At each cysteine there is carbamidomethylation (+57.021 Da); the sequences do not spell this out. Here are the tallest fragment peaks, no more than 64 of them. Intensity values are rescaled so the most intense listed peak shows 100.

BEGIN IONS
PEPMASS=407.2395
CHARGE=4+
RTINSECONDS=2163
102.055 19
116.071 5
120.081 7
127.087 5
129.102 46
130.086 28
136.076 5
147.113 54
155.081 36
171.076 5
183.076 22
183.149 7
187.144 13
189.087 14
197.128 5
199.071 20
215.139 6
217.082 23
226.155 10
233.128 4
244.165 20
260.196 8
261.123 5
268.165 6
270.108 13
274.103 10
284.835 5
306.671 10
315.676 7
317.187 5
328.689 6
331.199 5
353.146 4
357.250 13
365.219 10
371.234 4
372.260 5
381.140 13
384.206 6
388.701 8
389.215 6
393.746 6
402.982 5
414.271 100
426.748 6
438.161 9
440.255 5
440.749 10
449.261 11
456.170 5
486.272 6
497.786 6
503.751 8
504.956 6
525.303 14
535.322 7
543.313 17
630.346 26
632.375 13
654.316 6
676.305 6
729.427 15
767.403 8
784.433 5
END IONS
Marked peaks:
ion	m/z
imm E	102.055
y1-H2O+	129.102
y1-NH3+	130.086
imm Y	136.076
y1+	147.113
a2+	215.139
y2-H2O+	226.155
y2+	244.165
y4++	268.165
b5++	328.689
y6++	365.219
y3+	372.260
int PYK	389.215
precursor-NH3++++	402.982
b7-H2O++	440.255
b7-NH3++	440.749
b7++	449.261
int PPYK	486.272
b8++	497.786
y12+++	504.956
y4+	535.322
y5+	632.375
y6+	729.427
Top hit: LERKEIQPPYKPK - 99%
Elemental formula: C75H124N20O20
Precursor error: -0.7 ppm
Explained intensity: 38%
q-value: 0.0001
Source protein: Protein kinase C beta type (PRKCB, P05771)
Position in protein: 608-620
Neutral mass: 1624.929 Da
Order not shown by the fragments: E2-E5, I6-Q7

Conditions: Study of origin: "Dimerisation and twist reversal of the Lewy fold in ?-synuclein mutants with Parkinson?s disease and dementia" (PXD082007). Origin (species): Homo sapiens. Sample conditions: material: brain; extract: sarkosyl-insoluble fraction; method: label-free LC-MS/MS, Q Exactive Plus. Enzyme: trypsin. The spectra were recorded with HCD fragmentation.